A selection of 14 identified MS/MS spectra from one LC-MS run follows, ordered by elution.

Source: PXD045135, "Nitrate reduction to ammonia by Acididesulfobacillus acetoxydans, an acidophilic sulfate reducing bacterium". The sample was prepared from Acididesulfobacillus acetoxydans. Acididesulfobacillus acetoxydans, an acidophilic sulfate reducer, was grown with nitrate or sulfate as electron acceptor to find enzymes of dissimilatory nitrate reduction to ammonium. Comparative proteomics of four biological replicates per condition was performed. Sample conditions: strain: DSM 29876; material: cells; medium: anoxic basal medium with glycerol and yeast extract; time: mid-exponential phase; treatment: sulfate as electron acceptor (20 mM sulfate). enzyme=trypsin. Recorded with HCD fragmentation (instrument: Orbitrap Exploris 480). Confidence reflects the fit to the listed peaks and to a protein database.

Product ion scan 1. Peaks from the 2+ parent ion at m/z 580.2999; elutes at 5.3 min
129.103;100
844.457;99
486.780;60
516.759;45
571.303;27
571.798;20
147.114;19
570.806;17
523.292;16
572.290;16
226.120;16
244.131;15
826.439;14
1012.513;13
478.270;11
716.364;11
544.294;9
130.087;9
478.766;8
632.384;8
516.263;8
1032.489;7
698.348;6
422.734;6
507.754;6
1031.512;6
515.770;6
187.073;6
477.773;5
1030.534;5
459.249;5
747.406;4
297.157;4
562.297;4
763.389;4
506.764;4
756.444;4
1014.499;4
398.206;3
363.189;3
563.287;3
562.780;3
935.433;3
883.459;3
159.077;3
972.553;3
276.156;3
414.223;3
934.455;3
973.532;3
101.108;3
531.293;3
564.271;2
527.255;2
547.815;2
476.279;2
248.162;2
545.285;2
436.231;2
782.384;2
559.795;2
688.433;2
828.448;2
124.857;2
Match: KPGNAQGQMTK, 0.90
Precursor error: +3.2 ppm
Matched intensity: 31%
From protein: Protein translocase subunit SecE (secE, A0A8S0XV98)
Taxon: Acididesulfobacillus acetoxydans
Explained peaks: a1 at 101.11 | y1-H2O at 129.10 | y1-NH3 at 130.09 | y1 at 147.11 | b5-NH3++ at 226.12 | y2 at 248.16 | y10++ at 516.26 | y5 at 564.27 | precursor-H2O++ at 571.30 | precursor-NH3++ at 571.80 | y7 at 763.39 | y9 at 934.46 | y10 at 1031.51

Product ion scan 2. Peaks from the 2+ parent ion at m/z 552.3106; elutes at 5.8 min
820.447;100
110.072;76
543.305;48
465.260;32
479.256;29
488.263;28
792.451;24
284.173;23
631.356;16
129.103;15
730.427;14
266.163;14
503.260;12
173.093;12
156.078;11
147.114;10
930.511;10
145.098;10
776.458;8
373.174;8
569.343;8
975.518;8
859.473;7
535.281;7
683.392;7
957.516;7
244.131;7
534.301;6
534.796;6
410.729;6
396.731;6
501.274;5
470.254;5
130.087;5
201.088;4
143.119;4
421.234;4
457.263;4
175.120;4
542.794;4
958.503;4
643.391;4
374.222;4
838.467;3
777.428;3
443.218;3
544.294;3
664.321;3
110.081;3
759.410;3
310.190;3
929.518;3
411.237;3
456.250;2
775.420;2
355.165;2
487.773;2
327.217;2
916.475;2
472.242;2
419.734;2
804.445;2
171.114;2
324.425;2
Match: GLRIEGGHHK, 0.99
Precursor error: +6.4 ppm
Matched intensity: 60%
From protein: UPF0251 protein DEACI_1024 (DEACI_1024, A0A8S0WWQ1)
Taxon: Acididesulfobacillus acetoxydans
Explained peaks: imm. H at 110.07 | y1-H2O at 129.10 | y1-NH3 at 130.09 | a2 at 143.12 | y1 at 147.11 | b2 at 171.11 | y2-H2O at 266.16 | y2 at 284.17 | b3-NH3 at 310.19 | b3 at 327.22 | b8++ at 410.73 | y3 at 421.23 | b9-H2O++ at 470.25 | b9++ at 479.26 | y5 at 535.28 | precursor-H2O++ at 543.31 | b5 at 569.34 | y6 at 664.32 | b7 at 683.39 | y7-H2O at 759.41 | a8 at 792.45 | b8 at 820.45 | y8-NH3 at 916.48 | a9 at 929.52 | b9 at 957.52

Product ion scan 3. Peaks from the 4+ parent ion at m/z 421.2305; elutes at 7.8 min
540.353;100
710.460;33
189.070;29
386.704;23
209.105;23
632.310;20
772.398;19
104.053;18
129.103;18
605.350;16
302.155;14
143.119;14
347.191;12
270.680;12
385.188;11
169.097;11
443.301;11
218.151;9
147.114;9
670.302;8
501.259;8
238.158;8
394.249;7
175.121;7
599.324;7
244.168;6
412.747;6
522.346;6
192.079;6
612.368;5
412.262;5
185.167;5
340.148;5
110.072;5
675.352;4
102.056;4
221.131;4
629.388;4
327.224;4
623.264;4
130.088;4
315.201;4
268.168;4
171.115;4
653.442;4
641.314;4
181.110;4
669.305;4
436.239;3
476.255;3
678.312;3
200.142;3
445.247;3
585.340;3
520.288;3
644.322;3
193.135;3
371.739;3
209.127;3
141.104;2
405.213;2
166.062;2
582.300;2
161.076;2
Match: AVKEGGTPAVPGEEGRK, 0.90
Precursor error: +8.0 ppm
Matched intensity: 21%
From protein: Myo-inositol 2-dehydrogenase (DEACI_0262, A0A8S0XAA5)
Taxon: Acididesulfobacillus acetoxydans
Explained peaks: imm. E at 102.06 | y1-H2O at 129.10 | y1-NH3 at 130.09 | b3-H2O++ at 141.10 | a2 at 143.12 | y1 at 147.11 | b2 at 171.12 | y10+++ at 347.19 | y7++ at 386.70 | y8++ at 436.24 | y10++ at 520.29 | y12++ at 599.32 | y6 at 675.35 | y7 at 772.40
Probable second peptide in the scan: MGLPPAKK (2+, m/z 421.25): b2 at 189.07 | b3 at 302.16 | y4 at 443.30 | y5 at 540.35 | y6 at 653.44 | y7 at 710.46

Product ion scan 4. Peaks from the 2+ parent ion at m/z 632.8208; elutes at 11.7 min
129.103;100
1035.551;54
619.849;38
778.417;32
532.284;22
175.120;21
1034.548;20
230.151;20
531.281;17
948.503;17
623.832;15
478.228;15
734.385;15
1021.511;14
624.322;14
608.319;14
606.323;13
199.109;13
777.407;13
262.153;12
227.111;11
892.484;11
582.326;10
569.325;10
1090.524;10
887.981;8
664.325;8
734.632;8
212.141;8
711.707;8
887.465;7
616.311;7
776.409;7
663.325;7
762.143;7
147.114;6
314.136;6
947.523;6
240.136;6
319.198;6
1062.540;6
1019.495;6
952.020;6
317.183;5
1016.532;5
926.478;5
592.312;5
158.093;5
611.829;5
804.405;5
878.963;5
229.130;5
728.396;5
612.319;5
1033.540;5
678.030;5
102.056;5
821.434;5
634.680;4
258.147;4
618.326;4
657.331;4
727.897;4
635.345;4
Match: SRENGIFSGAAR, 0.90
Precursor error: -3.9 ppm
Matched intensity: 21%
From protein: Nicotinate phosphoribosyltransferase/nicotinate-nucleotide diphosphorylase (Carboxylating) (DEACI_1571, A0A8S0W2R7)
Taxon: Acididesulfobacillus acetoxydans
Explained peaks: imm. E at 102.06 | y1-NH3 at 158.09 | y1 at 175.12 | b2-NH3 at 227.11 | y2-NH3 at 229.13 | y6 at 608.32 | precursor-NH3++ at 624.32 | b6 at 657.33 | a7 at 776.41 | y8 at 778.42 | b7 at 804.41 | b10 at 1019.50 | y10 at 1021.51 | a11 at 1062.54 | b11 at 1090.52

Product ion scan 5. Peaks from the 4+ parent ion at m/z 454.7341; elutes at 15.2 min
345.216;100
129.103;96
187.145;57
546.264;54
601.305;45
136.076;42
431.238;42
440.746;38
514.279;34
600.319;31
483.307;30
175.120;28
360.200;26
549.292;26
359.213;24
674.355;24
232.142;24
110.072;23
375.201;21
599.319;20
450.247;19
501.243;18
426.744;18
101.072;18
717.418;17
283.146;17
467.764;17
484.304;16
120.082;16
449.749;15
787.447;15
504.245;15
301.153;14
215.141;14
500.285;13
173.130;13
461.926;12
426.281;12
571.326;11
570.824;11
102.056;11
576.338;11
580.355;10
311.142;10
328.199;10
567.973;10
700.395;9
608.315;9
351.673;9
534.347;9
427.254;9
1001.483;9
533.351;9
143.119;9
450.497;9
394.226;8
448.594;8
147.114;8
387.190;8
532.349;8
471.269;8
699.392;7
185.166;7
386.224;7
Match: TIAENHLHALDPEAER, 0.90
Precursor error: +8.9 ppm
Matched intensity: 15%
Explained peaks: imm. E at 102.06 | imm. H at 110.07 | y1 at 175.12 | a2 at 187.15 | b2 at 215.14 | y5++ at 301.15 | y3 at 375.20 | y4 at 504.25 | b11++ at 608.32
Probable second peptide in the scan: LVRNPHYFLKDAQGR (4+, m/z 454.25): y2 at 232.14 | y3 at 360.20 | y4 at 431.24 | b4 at 483.31 | y5 at 546.26 | b6 at 717.42 | y7 at 787.45

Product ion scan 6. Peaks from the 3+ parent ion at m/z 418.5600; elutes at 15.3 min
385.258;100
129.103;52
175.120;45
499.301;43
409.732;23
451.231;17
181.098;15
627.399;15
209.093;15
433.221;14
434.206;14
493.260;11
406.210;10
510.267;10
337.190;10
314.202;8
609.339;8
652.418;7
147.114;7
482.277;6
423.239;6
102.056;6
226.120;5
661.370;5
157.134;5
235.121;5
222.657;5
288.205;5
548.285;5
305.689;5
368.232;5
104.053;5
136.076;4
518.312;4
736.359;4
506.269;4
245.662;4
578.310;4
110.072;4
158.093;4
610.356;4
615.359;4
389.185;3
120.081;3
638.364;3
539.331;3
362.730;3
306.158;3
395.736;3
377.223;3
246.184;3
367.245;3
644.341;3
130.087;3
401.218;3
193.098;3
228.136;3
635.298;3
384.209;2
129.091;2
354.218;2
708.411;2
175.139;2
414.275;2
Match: APHLVTEEMVK, 0.90
Precursor error: +7.7 ppm
Matched intensity: 16%
From protein: Alanine dehydrogenase (DEACI_1162, A0A8S0W2B4)
Taxon: Acididesulfobacillus acetoxydans
Explained peaks: imm. E at 102.06 | imm. M at 104.05 | imm. H at 110.07 | y1-H2O at 129.10 | y1-NH3 at 130.09 | y1 at 147.11 | y2 at 246.18 | b3 at 306.16 | y3 at 377.22 | y4 at 506.27 | b5 at 518.31 | y6 at 736.36

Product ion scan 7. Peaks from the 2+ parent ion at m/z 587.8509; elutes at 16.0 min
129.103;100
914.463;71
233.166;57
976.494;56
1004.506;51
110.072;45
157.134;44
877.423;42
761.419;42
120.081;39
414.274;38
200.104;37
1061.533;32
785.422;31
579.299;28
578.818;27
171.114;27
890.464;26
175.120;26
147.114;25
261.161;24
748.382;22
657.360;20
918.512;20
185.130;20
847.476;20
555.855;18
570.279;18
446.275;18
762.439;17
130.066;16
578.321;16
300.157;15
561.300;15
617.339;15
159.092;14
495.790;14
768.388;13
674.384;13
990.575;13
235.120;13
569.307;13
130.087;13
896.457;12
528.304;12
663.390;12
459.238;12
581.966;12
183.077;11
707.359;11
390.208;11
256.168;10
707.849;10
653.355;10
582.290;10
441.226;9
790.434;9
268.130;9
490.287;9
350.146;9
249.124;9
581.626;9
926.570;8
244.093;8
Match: AIDLVKM(ox)AVAK, 0.90
Precursor error: +6.9 ppm
Matched intensity: 20%
From protein: Dihydroprymidine dehydrogenase domain II, 4Fe-4S cluster (DEACI_4127, A0A8S0WRH5)
Taxon: Acididesulfobacillus acetoxydans
Explained peaks: y1-H2O at 129.10 | y1-NH3 at 130.09 | y1 at 147.11 | a2 at 157.13 | b2 at 185.13 | b3 at 300.16 | y9++ at 495.79 | precursor-CH4SO++ at 555.86 | y6 at 663.39 | y9-CH4SO at 926.57 | y9 at 990.58

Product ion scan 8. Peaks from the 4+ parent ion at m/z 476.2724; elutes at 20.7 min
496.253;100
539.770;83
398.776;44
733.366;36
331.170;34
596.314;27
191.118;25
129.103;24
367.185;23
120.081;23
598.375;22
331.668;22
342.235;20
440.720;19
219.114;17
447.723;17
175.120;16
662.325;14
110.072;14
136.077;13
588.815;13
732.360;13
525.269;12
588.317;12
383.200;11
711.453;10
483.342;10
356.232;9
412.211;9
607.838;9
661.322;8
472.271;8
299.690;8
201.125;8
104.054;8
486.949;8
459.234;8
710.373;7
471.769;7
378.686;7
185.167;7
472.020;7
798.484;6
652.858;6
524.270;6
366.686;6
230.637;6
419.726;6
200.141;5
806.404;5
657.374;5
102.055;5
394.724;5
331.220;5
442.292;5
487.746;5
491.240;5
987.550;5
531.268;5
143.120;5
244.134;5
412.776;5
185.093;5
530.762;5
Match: VRVKDLLSPAYAEERR, 0.99
Precursor error: +6.4 ppm
Matched intensity: 52%
From protein: Acylase ACY 1 (DEACI_1130, A0A8S0XVS0)
Taxon: Acididesulfobacillus acetoxydans
Explained peaks: imm. E at 102.06 | b2-NH3++ at 120.08 | imm. Y at 136.08 | y1 at 175.12 | SP internal at 185.09 | LS internal at 201.13 | y3++ at 230.64 | b5++ at 299.69 | y8+++ at 331.17 | y2 at 331.22 | b6++ at 356.23 | y6++ at 412.21 | b7++ at 412.78 | y7++ at 447.72 | precursor-H2O++++ at 471.77 | precursor-NH3++++ at 472.02 | precursor-NH3++++ isotope at 472.27 | b4 at 483.34 | y8-NH3++ at 487.75 | y8++ at 496.25 | y9-H2O++ at 530.76 | y9-NH3++ at 531.27 | y9++ at 539.77 | y10++ at 596.31 | b5 at 598.38 | y11++ at 652.86 | b12++ at 657.37 | y12++ at 710.37 | b6 at 711.45

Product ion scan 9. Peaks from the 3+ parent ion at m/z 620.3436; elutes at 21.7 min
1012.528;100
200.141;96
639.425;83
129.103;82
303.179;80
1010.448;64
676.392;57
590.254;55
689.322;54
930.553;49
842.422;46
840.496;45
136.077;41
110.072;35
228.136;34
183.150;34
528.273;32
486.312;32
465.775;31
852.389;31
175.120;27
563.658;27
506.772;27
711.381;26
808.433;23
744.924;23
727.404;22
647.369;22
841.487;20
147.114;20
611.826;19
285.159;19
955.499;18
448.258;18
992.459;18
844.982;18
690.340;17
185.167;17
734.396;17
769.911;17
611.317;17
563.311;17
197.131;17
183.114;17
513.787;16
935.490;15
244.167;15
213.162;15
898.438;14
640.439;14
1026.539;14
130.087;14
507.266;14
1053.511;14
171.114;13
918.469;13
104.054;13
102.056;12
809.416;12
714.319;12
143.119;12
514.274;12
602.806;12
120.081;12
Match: KVIIGQPIGTYVGRDNE, 0.90
Precursor error: +7.6 ppm
Matched intensity: 20%
From protein: Uridylate kinase (pyrH, A0A8S0VY35)
Taxon: Acididesulfobacillus acetoxydans
Explained peaks: imm. E at 102.06 | imm. Y at 136.08 | y5 at 590.25 | b6 at 639.43 | y6 at 689.32 | y7 at 852.39 | y9-H2O at 992.46 | y9 at 1010.45

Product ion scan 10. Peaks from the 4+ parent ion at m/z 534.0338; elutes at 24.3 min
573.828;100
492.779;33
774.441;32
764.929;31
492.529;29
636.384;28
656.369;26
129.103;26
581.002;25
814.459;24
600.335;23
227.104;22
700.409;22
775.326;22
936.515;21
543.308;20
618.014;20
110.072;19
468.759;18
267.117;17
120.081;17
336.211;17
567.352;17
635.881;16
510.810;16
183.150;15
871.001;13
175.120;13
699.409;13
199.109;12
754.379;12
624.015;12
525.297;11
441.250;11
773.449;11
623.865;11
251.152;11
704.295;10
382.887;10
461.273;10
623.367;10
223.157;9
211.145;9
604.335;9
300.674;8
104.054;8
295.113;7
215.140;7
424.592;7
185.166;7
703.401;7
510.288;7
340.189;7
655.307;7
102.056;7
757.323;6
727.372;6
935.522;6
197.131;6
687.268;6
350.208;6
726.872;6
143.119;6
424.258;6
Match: QIM(ox)EDAAIVPIYHSKVFR, 0.90
Precursor error: -1.3 ppm
Matched intensity: 33%
From protein: Periplasmic oligopeptide-binding protein (DEACI_1014, A0A8S0WWL1)
Taxon: Acididesulfobacillus acetoxydans
Explained peaks: imm. E at 102.06 | imm. M at 104.05 | imm. H at 110.07 | imm. F at 120.08 | y1 at 175.12 | y9+++ at 382.89 | y7++ at 468.76 | y8++ at 525.30 | y9++ at 573.83 | y10++ at 623.37 | y10++ isotope at 623.87 | y5 at 636.38 | b6-NH3 at 687.27 | b6 at 704.30 | b7-H2O at 757.32 | y6 at 773.45 | b7 at 775.33 | y7 at 936.52

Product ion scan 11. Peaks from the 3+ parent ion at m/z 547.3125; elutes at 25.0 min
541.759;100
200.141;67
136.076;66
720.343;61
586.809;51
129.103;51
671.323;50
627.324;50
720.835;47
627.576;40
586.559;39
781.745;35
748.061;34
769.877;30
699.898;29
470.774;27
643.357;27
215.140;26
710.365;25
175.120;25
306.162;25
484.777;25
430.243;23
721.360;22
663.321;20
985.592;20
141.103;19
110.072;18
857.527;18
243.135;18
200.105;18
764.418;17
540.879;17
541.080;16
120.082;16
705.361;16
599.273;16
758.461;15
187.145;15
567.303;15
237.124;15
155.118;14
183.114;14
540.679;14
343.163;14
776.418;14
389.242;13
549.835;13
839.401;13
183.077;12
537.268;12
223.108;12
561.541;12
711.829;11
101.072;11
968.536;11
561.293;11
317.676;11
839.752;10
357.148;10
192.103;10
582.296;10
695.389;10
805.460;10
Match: AQNDLLQVQVDKLR, 0.90
Precursor error: +6.3 ppm
Matched intensity: 15%
From protein: Septum formation initiator (DEACI_0196, A0A8S0Y4E2)
Taxon: Acididesulfobacillus acetoxydans
Explained peaks: imm. Q at 101.07 | y1 at 175.12 | b2-NH3 at 183.08 | b2 at 200.11 | y3-NH3++ at 200.14 | y8-NH3++ at 484.78 | y9++ at 549.84 | y6 at 758.46 | y13-NH3++ at 776.42 | y7 at 857.53 | y8 at 985.59

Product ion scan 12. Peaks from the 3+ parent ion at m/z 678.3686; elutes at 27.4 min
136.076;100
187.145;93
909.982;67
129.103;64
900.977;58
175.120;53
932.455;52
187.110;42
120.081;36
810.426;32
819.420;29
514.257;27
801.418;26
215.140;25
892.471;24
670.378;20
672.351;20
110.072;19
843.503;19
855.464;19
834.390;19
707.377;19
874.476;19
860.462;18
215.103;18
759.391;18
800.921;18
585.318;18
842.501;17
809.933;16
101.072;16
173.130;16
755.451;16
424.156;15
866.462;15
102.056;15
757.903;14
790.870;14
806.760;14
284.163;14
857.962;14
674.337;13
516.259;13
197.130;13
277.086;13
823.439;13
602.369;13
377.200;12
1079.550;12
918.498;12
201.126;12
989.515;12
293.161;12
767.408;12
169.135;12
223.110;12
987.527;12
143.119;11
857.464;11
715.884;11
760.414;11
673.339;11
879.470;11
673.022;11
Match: TLSLSTPDFLIERNRDR, 0.90
Precursor error: +6.8 ppm
Matched intensity: 34%
From protein: glutamate synthase (NADPH) (DEACI_1341, A0A8S0W2H4)
Taxon: Acididesulfobacillus acetoxydans
Explained peaks: imm. E at 102.06 | imm. F at 120.08 | y1 at 175.12 | a2 at 187.15 | b2-H2O at 197.13 | b2 at 215.14 | b3-H2O at 284.16 | y11-NH3++ at 707.38 | y11++ at 715.88 | y13-H2O++ at 800.92 | y13-NH3++ at 801.42 | y14-H2O++ at 857.46 | y14-H2O++ isotope at 857.96 | y14++ at 866.46 | y15-H2O++ at 900.98 | y15++ at 909.98

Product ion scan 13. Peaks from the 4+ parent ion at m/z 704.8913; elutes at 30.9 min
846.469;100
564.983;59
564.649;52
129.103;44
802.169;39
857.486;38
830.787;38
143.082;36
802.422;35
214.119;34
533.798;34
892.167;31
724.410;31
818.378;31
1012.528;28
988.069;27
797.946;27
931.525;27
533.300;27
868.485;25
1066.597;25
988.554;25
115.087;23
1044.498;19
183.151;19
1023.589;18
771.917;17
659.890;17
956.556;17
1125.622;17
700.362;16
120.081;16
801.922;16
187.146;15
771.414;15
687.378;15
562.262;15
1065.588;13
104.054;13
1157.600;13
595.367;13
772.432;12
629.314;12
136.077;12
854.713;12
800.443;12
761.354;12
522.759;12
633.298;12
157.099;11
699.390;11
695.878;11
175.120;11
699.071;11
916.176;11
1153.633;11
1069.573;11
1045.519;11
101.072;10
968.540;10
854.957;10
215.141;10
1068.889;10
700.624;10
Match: AAALGYSHALGIPFEEGLIKNRYIGR, 0.99
Precursor error: +8.1 ppm
Matched intensity: 47%
From protein: Amidophosphoribosyltransferase (purF, A0A8S0X4Q0)
Taxon: Acididesulfobacillus acetoxydans
Explained peaks: a2 at 115.09 | imm. F at 120.08 | imm. Y at 136.08 | b2 at 143.08 | y1 at 175.12 | b3 at 214.12 | y14+++ at 564.65 | y14+++ isotope at 564.98 | y10++ at 595.37 | y11++ at 659.89 | y12++ at 724.41 | y13++ at 797.95 | y22+++ at 830.79 | y14++ at 846.47 | y23+++ at 868.49 | y24+++ at 892.17 | y16++ at 931.53 | y17++ at 988.07 | b11 at 1012.53 | y18++ at 1023.59 | b12 at 1125.62

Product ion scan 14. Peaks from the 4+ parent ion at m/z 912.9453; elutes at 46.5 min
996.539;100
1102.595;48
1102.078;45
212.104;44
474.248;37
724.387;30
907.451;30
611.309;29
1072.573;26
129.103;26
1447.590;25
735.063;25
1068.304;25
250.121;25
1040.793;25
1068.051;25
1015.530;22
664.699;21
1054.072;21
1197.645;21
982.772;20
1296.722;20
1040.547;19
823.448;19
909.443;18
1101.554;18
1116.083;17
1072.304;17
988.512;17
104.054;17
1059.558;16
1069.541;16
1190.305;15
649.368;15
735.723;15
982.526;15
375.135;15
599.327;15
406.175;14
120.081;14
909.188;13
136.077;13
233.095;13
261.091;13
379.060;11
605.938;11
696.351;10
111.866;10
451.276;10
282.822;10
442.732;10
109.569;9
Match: MENANEKNTNGENPNPDLEQIVFNLVLHGGNAR, 0.90
Precursor error: +3.7 ppm
Matched intensity: 39%
From protein: PTS system, Lactose/Cellobiose specific IIA subunit (DEACI_3466, A0A8S0Y4J5)
Taxon: Acididesulfobacillus acetoxydans
Explained peaks: imm. M at 104.05 | imm. F at 120.08 | a2 at 233.10 | b2 at 261.09 | b3 at 375.14 | y5 at 474.25 | y11++ at 599.33 | y6 at 611.31 | y18+++ at 664.70 | y7 at 724.39 | y20+++ at 735.06 | y8 at 823.45 | y18++ at 996.54 | y20++ at 1102.08 | y11 at 1197.65 | y12 at 1296.72